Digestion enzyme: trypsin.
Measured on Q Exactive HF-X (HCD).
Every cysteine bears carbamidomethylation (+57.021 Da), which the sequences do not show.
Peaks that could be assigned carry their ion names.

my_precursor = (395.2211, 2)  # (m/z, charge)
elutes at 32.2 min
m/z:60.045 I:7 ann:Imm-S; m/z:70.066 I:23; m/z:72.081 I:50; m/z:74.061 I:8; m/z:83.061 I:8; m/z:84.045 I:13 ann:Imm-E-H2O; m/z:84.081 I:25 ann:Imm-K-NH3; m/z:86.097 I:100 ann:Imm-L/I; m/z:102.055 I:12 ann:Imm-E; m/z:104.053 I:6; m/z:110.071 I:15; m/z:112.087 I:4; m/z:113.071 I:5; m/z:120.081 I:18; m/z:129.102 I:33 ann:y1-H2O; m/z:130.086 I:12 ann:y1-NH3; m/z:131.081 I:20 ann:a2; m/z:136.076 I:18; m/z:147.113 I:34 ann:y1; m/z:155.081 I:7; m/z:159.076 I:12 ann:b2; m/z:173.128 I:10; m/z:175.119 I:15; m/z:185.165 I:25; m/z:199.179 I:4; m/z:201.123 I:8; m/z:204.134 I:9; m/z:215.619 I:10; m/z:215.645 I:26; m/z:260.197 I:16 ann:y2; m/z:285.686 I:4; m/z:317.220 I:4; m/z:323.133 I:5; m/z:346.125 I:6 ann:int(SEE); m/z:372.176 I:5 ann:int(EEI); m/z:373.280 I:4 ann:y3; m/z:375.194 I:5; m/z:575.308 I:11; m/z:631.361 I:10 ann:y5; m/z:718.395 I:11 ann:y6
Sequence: ASEEILK
Probability correct: 0.95
Elemental formula: C34H60N8O13
Precursor mass error: -0.4 ppm
Intensity explained: 52%
Bonds covered: 5 of 6
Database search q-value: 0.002
Observed mass: 788.428 Da
Stretches of unproven order: none